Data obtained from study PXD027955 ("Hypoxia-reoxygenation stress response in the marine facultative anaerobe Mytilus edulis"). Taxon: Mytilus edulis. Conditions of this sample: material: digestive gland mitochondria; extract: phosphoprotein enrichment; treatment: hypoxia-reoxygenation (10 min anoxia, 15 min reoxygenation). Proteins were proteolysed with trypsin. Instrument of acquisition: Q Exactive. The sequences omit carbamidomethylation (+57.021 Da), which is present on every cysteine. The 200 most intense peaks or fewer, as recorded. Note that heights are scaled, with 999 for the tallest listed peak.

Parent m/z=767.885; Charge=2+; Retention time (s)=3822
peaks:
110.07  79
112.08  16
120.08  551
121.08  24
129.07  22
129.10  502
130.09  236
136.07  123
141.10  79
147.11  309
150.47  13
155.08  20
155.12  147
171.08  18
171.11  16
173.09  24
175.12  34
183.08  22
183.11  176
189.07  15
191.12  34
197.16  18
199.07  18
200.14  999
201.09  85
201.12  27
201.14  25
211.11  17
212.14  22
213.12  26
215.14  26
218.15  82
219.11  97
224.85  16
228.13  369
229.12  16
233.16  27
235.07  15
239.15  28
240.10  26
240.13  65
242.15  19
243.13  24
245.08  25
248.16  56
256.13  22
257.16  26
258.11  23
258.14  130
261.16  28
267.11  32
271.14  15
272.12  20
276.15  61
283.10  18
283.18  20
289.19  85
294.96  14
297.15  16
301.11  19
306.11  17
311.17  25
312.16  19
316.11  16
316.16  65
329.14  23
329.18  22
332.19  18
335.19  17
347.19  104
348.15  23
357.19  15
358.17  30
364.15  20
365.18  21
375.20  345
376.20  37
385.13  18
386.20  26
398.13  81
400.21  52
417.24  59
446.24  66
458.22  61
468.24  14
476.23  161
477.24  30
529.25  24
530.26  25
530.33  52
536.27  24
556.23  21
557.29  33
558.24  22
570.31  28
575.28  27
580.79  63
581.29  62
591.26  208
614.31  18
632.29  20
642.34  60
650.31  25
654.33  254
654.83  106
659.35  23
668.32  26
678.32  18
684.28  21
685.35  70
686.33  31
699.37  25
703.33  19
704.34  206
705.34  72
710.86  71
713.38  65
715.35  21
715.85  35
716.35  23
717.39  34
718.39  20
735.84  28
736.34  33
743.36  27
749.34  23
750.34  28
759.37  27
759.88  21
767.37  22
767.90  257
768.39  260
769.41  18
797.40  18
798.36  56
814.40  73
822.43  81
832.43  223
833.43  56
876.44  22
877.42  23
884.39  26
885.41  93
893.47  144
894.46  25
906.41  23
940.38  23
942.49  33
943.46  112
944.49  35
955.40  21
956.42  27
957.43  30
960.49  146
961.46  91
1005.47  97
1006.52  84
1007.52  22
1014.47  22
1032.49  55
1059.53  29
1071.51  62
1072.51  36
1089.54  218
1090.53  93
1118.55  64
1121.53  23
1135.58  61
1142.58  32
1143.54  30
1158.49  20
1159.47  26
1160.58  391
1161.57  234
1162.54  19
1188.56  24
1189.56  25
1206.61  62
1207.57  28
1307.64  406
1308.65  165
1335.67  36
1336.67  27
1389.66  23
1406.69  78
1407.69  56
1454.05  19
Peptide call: NLFAEQKIDEAEK (fairly confident, 90%)
Modified residues: none
Chemical formula: C67H107N17O24
Calculated monoisotopic mass: 1533.7675 Da
Matched intensity: 61%
Bond coverage: 12 of 12
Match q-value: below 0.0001
Measured neutral mass: 1533.755 Da
Peak labels:
  147.11 y1+ +K
  276.15 y2+ +E
  347.19 y3+ +A
  476.23 y4+ +E
  591.26 y5+ +D
  704.34 y6+ +I
  832.43 y7+ +K
  960.49 y8+ +Q
  1089.54 y9+ +E
  1160.58 y10+ +A
  580.79 y10++
  1307.64 y11+ +F
  654.33 y11++
  710.86 y12++ +L
  228.13 b2+ +NL
  375.20 b3+ +F
  446.24 b4+ +A
  575.28 b5+ +E
  703.33 b6+ +Q
  1059.53 b9+ +KID
  129.10 y1-H2O+
  130.09 y1-NH3+
  258.14 y2-H2O+
  329.18 y3-H2O+
  458.22 y4-H2O+
  686.33 y6-H2O+
  942.49 y8-H2O+
  943.46 y8-NH3+
  536.27 y9-H2O++
  1142.58 y10-H2O+
  1143.54 y10-NH3+
  211.11 b2-NH3+
  357.19 b3-H2O+
  358.17 b3-NH3+
  814.40 b7-NH3+
  200.14 a2+
  759.37 p-NH3++
  173.09 int AE-CO
  183.08 int AE-H2O
  191.12 int FA-CO
  201.09 int AE
  201.12 int ID-CO
  219.11 int FA
  229.12 int ID
  233.16 int LF-CO
  240.10 int EQ-H2O
  245.08 int DE
  257.16 int QK
  258.11 int EQ
  261.16 int LF
  316.11 int DEA
  329.14 int AEQ
  332.19 int LFA
  348.15 int FAE
  386.20 int EQK
  120.08 imm F
  121.08 imm F isotope
  201.14 a2+ isotope
  477.24 y4+ isotope
  581.29 y10++ isotope
  654.83 y11++ isotope
  705.34 y6+ isotope
  759.88 p-NH3++ isotope
  833.43 y7+ isotope
  1161.57 y10+ isotope
  1308.65 y11+ isotope
Probable co-eluting peptide: KAEAELAYELQAAK [z=2] - y2+ 218.15, y3+ 289.19, b4+ 400.21, y4+ 417.24, y5+ 530.33, b7+ 713.38, y7+ 822.43, b8+ 876.44, y8+ 893.47, y12+ 1335.67